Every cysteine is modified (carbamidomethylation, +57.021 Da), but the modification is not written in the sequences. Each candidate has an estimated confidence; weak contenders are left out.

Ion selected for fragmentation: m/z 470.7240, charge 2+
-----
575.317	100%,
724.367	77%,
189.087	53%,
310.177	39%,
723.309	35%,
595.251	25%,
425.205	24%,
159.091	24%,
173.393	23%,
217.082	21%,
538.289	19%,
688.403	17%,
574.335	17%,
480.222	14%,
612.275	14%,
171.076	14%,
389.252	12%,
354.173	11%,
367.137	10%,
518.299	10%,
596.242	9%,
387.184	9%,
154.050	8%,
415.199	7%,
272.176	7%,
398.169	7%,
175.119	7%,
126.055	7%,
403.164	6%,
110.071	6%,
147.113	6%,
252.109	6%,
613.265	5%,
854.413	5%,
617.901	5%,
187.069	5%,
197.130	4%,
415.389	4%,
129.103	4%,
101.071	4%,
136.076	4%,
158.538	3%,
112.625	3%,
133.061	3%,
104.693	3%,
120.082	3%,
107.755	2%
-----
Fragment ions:
147.113,y_1 +K
310.177,y_2 +Y
425.205,y_3 +D
538.289,y_4 +I
724.367,y_5 +W
217.082,b_2 +SE
403.164,b_3 +W
129.103,y_1-H2O
354.173,y_5-NH3^2
613.265,b_5-H2O
189.087,a_2
415.199,int(WID)
136.076,immonium Y
159.091,immonium W
Candidate sequences:
- SEWIDYK	high, 95%
Modified residues: none; Molecular formula: C44H61N9O14; Matched intensity: 43%; Protein match: Small ribosomal subunit protein bS18 (rpsR, A0A0D8FV83); Residues: 34-40; Taxon: Ferrimicrobium acidiphilum; Observed mass: 939.433 Da; Stretches of unproven order: S1-E2

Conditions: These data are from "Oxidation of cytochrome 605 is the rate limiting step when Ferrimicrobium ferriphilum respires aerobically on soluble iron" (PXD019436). In terms of species, the sample is from Ferrimicrobium acidiphilum DSM 19497. Sample conditions: run type: fraction series; strain: DSM 19497; material: cells; fraction: basic reverse phase fraction 05. Digestion enzyme: trypsin. The instrument was Orbitrap Fusion, and the fragmentation method was HCD.